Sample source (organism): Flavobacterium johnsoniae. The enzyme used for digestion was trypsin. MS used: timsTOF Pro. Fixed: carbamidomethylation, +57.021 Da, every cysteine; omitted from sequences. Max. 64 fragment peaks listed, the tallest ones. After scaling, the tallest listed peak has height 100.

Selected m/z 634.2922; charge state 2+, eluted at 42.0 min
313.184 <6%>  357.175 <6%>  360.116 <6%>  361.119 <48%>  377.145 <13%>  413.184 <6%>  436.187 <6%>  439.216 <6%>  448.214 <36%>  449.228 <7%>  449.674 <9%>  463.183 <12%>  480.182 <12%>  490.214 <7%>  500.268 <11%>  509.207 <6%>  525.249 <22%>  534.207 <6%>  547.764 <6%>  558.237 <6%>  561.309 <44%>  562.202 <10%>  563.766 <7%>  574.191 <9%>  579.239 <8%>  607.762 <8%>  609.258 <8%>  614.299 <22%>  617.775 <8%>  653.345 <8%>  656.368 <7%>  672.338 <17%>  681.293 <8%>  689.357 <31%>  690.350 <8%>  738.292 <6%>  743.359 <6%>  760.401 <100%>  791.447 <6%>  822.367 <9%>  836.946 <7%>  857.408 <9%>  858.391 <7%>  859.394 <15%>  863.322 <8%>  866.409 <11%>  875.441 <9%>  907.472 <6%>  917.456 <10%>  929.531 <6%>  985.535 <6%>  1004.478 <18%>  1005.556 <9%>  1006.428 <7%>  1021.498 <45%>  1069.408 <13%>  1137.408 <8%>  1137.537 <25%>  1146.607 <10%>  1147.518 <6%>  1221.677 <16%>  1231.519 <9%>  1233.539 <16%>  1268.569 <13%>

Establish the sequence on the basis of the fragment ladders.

Charge 2+ and m/z 634.2922 put the neutral mass of the precursor at 1266.570 Da.

Series: y; read from: C-terminus; start: water plus a proton (19.018):
y? 448.214: +429.196 = unidentified residues
y? 561.309: +113.095 = L/I
y? 689.357: +128.048 = Q
y? 760.401: +71.044 = A
y? 907.472: +147.071 = F
y? 1021.498: +114.026 = N
Spacing between the final y ion and MH+: 246.08 = a mass that would fit D + M

We read the b series from the N-terminus, starting from a proton (1.007):
b? 361.119: +360.112 = unidentified residues
b? 1006.428: +645.309 = unidentified residues
Taking water and the last b ion from MH+ leaves 243.14 = a mass that would fit D + K, or R + S

The complement of y 448.214 lies 186.06 from b 1006.428: W

Reading, N- to C-terminus: <246.08>NFAQLW<243.14> (unresolved stretches are given as masses). Any L could be I.

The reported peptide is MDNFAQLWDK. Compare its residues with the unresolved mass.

246.08: MD, 246.067 by calculation
243.14: DK, 243.122 by calculation
Whole peptide: calculated 1266.570 Da, measured 1266.570.

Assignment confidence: 99%
Peak labels: {"y(3) +WDK": 448.214, "y(4) +L": 561.309, "y(5) +Q": 689.357, "y(6) +A": 760.401, "y(7) +F": 907.472, "y(8) +N": 1021.498, "b(3) +MDN": 361.119, "b(8)": 1006.428, "y(5)-17": 672.338, "y(6)-17": 743.359, "y(8)-17": 1004.478, "b(5)-17": 562.202, "internal-AQL": 313.184, "internal-DNF": 377.145}